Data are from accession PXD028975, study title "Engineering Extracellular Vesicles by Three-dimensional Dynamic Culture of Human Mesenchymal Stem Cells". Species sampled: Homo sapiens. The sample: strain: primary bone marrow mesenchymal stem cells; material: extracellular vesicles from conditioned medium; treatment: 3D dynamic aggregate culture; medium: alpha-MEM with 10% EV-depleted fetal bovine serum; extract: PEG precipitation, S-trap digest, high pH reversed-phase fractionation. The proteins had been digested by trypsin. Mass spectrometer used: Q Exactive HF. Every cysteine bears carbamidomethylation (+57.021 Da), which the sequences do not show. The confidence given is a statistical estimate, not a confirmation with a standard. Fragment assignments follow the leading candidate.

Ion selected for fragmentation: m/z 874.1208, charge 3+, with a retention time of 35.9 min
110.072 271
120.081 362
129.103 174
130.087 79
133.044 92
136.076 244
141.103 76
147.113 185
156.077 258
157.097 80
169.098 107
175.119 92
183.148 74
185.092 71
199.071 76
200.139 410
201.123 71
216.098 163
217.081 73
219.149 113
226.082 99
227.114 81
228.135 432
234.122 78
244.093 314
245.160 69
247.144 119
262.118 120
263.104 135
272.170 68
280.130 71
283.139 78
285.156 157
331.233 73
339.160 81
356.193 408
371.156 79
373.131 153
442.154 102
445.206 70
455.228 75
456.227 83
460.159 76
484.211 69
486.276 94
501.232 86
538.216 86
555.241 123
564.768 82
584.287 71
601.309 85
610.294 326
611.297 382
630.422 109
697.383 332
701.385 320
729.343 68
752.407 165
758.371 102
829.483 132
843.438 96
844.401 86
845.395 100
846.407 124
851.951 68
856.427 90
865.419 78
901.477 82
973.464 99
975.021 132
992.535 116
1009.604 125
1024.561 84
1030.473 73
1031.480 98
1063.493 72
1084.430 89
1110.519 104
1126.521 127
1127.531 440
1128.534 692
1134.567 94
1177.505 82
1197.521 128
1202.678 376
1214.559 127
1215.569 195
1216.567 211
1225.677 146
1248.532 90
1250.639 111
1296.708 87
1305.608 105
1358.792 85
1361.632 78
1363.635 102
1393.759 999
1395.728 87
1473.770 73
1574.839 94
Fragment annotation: {"Imm-F": 120.081, "y_1-H2O": 129.103, "y_1-NH3": 130.087, "Imm-Y": 136.076, "y_1": 147.113, "a_2": 216.098, "b_2-H2O": 226.082, "b_2": 244.093, "b_3": 373.131, "b_4-H2O": 442.154, "b_4": 460.159, "int(QTDK[Formyl])": 501.232, "b_5-H2O": 555.241, "y_6": 701.385, "b_13^2": 758.371, "y_7": 829.483, "y_14-NH3^2": 843.438, "y_14^2": 851.951, "y_15^2": 901.477, "y_16^2": 975.021, "y_8": 992.535, "y_17^2": 1024.561, "y_10": 1202.678, "y_11": 1358.792, "y_12": 1473.770, "y_13": 1574.839}
Leading candidate: NEESLVFVQTDK[Formyl]PIYKPEQTVK (confidence 65%); NEESLVFVQT[Formyl]DKPIYKPEQTVK (confidence 25%)
The fragments leave the site open.
Protein: Alpha-2-macroglobulin (A2M, Q7SIH1)